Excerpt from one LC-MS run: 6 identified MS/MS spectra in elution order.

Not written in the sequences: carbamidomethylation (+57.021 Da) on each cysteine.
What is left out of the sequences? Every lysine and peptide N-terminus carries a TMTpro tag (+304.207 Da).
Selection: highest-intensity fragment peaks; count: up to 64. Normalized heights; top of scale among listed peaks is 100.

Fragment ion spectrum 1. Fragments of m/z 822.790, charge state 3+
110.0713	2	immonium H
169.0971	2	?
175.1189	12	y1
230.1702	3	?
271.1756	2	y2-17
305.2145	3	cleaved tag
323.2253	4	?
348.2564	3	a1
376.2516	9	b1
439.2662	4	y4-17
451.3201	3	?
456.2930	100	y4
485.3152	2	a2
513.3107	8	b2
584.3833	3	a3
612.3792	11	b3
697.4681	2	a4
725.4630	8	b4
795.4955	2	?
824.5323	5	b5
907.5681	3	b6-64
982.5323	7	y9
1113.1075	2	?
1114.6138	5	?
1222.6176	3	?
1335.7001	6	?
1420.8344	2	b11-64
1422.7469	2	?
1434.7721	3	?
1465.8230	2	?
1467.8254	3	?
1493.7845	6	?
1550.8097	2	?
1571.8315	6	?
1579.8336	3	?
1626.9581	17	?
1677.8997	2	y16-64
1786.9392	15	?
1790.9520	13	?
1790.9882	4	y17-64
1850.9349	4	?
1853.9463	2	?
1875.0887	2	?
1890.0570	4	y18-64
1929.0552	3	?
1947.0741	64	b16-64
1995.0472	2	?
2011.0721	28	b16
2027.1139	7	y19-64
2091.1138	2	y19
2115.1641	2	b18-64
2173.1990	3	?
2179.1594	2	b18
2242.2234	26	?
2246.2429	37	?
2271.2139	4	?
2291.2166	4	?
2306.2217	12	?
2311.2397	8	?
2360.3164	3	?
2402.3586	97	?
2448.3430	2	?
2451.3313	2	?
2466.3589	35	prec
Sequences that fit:
1) AHVIVM[+15.9949]AATNRPNSIDPALR - strong, 90%
Modifications: oxidation on M6 | From protein: Transitional endoplasmic reticulum ATPase (Vcp, P46462) | Position in protein: 339-358

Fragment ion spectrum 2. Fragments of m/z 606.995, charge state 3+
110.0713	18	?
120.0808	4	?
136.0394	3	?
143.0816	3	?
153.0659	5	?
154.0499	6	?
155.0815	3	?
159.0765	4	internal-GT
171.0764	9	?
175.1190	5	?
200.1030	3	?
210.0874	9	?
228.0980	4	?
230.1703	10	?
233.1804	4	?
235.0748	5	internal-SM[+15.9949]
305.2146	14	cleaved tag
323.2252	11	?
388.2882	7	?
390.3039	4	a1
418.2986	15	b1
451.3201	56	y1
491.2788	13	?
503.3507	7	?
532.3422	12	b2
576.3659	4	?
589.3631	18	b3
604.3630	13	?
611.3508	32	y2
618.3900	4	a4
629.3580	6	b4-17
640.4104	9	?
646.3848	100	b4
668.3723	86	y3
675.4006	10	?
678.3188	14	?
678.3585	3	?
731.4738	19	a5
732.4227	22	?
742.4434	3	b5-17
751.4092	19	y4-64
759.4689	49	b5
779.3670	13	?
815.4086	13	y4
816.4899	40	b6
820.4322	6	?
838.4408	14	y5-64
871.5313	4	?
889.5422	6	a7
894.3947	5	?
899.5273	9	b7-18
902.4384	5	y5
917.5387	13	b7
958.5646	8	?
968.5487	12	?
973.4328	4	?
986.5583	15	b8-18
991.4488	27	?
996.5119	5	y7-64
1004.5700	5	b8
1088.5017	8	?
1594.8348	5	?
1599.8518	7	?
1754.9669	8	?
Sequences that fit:
1) LNGGLGTSM[+15.9949]GCK - very strong, 99%
Modifications: oxidation on M9 | From protein: UTP--glucose-1-phosphate uridylyltransferase (Ugp2, A0A9K3Y8H8) | Position in protein: 113-124

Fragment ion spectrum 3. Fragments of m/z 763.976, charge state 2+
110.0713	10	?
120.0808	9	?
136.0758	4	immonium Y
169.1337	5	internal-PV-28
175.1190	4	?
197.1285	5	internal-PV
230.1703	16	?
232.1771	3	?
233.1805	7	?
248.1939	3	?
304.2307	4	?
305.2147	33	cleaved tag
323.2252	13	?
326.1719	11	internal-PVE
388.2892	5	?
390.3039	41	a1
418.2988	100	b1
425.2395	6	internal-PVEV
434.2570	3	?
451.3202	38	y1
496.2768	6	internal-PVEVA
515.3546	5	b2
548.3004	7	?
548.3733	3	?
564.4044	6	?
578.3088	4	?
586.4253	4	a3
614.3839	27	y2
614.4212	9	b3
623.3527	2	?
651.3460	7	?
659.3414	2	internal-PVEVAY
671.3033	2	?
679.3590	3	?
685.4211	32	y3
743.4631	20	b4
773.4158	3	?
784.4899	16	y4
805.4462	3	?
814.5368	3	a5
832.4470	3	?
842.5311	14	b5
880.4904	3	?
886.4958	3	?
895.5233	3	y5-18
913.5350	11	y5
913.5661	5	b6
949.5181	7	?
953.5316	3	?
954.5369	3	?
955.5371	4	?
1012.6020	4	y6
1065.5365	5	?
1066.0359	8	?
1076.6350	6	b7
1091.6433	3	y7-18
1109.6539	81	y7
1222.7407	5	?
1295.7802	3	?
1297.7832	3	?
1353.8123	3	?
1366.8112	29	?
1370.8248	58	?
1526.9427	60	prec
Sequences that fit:
1) LPVEVAYK - very strong, 99%
Modifications: only the fixed ones | From protein: Plectin (Plec, P30427) | Position in protein: 4201-4208

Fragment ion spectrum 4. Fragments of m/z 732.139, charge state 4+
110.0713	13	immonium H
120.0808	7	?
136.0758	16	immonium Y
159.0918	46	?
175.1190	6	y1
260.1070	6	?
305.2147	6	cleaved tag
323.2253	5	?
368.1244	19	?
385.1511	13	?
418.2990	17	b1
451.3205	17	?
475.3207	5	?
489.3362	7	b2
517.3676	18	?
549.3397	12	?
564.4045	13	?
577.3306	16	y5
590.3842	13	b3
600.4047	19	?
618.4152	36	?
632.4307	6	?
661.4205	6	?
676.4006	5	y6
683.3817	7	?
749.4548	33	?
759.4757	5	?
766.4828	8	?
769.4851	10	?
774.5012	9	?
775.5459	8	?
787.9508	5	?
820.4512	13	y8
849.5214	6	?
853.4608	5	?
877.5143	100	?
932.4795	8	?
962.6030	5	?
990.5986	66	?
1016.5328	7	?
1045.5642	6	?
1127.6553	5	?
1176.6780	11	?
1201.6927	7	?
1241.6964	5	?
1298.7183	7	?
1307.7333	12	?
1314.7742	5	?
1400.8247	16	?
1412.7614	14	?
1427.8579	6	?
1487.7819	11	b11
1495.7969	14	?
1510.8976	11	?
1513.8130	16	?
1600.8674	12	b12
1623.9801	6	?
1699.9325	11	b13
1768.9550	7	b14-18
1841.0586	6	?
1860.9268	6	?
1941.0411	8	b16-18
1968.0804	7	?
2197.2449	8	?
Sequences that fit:
1) LATPTYGDLNHLVSATM[+15.9949]SGVTTSLR - strong, 90%
Modifications: oxidation on M17 | From protein: Tubulin beta-3 chain (Tubb3, Q4QRB4) | Position in protein: 217-241

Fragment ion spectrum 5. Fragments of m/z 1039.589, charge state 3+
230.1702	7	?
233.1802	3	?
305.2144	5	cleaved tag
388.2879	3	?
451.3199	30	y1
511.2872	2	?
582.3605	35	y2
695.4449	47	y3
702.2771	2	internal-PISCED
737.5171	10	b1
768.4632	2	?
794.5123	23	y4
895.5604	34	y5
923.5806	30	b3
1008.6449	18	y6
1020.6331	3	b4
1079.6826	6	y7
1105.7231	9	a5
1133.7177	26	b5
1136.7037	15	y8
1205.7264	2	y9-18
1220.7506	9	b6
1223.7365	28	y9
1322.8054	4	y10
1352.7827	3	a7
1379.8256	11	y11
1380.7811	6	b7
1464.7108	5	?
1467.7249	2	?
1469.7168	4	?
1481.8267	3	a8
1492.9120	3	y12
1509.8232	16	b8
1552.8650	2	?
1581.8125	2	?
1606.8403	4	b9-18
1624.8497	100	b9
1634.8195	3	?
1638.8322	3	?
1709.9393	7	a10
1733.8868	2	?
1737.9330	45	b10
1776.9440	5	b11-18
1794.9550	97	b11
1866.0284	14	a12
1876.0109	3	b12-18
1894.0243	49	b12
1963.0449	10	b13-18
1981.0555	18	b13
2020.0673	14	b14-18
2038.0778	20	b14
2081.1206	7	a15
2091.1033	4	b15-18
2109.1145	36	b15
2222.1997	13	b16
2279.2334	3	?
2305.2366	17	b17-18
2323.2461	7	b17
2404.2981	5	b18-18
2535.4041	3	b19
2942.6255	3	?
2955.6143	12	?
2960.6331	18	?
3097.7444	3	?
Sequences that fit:
1) KGEPISCEDLGVSGALTVLMK - very strong, 99%
Modifications: only the fixed ones

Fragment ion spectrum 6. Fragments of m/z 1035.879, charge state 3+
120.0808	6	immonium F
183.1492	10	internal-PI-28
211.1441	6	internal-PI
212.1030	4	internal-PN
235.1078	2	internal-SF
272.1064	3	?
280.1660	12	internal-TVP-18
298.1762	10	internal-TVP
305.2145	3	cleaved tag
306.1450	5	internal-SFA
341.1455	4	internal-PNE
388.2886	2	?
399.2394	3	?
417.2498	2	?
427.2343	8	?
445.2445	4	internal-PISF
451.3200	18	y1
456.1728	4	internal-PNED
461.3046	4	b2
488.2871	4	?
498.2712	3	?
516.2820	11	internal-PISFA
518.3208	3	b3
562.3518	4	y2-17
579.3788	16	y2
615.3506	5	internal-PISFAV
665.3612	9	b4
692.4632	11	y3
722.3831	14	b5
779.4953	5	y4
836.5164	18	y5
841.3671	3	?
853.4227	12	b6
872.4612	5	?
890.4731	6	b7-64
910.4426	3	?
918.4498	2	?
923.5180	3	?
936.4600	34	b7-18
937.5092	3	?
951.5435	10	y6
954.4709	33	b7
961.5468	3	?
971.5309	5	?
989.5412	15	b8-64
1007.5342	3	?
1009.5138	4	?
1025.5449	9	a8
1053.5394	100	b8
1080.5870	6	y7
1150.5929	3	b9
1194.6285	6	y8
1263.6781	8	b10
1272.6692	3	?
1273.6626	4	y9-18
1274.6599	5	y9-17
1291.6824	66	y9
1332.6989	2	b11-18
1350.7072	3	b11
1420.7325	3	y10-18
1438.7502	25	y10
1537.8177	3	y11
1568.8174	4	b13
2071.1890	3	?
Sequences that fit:
1) GVGM[+15.9949]GMTVPISFAVFPNEDGSLQK - very strong, 99%
Modifications: oxidation on M4 | From protein: Heme-binding protein 1 (Hebp1, A0A9K3Y6Z3) | Position in protein: 73-96

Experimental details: Species sampled: Rattus norvegicus. Sample details: material: hippocampus; time: young adult (8 weeks old at start); tmt mix: ethanol gavage and water gavage rats; fraction: 11. Digestion of the proteins employed trypsin. Run on Q Exactive HF.